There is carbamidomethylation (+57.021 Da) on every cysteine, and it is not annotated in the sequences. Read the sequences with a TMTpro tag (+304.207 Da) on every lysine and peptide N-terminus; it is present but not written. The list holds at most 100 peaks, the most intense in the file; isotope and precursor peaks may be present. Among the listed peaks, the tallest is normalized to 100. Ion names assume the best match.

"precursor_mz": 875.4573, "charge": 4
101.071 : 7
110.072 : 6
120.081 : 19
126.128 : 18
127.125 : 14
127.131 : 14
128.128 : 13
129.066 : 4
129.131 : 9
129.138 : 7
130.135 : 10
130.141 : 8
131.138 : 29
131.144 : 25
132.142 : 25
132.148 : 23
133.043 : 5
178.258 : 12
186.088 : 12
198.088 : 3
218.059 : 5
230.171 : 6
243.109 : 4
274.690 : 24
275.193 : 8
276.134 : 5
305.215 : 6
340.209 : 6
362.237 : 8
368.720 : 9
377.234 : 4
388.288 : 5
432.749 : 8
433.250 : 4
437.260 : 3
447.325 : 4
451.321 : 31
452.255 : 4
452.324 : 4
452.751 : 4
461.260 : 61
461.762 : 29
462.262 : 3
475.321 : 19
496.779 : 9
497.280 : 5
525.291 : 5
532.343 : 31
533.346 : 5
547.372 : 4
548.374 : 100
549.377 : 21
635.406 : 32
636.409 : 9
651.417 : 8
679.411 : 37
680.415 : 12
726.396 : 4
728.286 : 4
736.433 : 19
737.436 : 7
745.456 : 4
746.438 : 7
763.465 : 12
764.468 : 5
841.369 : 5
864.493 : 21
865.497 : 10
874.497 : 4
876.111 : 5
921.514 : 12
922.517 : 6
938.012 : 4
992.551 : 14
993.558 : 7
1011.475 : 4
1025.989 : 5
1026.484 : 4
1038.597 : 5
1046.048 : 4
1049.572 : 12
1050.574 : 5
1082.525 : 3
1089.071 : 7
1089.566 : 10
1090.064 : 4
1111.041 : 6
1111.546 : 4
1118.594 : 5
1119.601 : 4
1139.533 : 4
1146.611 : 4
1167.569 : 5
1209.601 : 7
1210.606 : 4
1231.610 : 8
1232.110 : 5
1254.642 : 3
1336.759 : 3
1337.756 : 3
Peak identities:
101.07 → immonium Q
110.07 → immonium H
120.08 → immonium F
126.13 → reporter ion
127.13 → reporter ion
127.13 → reporter ion
128.13 → reporter ion
129.07 → GA internal
129.13 → reporter ion
129.14 → reporter ion
130.14 → reporter ion
130.14 → reporter ion
131.14 → reporter ion
131.14 → reporter ion
132.14 → reporter ion
132.15 → reporter ion
133.04 → immonium C(cam)
186.09 → GQ internal
218.06 → GC internal
243.11 → GQG internal
274.69 → y2++
275.19 → y2++ iso1
276.13 → QF internal
305.22 → cleaved tag
362.24 → b1
437.26 → y5-H2O++
447.33 → a2
451.32 → y1
452.32 → y1 iso1
475.32 → b2
532.34 → b3
533.35 → b3 iso1
548.37 → y2
549.38 → y2 iso1
635.41 → y3
636.41 → y3 iso1
651.42 → a4
679.41 → b4
680.42 → b4 iso1
736.43 → b5
737.44 → b5 iso1
745.46 → y4-H2O
746.44 → y4-NH3
763.47 → y4
764.47 → y4 iso1
864.49 → b6
865.50 → b6 iso1
921.51 → b7
922.52 → b7 iso1
992.55 → b8
993.56 → b8 iso1
1038.60 → y6
1049.57 → b9
1050.57 → b9 iso1
1089.07 → y17++
1089.57 → y17++ iso1
1090.06 → y17++ iso2
1209.60 → b10
1210.61 → b10 iso1
1336.76 → y9
1337.76 → y9 iso1
Assignment: GIGFGQGAGCLSTDTGEHLGLQFQQSPK
Assignment confidence: very high, 99%
Modified residues: only the fixed ones
Formula: C140[13C]14H242N38[15N]4O48S
Matched intensity: 75%
Bond coverage: 17 of 27
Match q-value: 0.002
Organism: Mus musculus
Observed mass: 3497.800 Da
Order taken from the database: S12-L19, G20-Q22, F23-Q24

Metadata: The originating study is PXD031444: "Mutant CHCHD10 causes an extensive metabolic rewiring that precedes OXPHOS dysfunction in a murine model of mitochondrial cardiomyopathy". The origin of the sample is Mus musculus. The sample: material: heart. The proteins underwent trypsin digestion. Instrument = Orbitrap Fusion Lumos; fragmentation = HCD.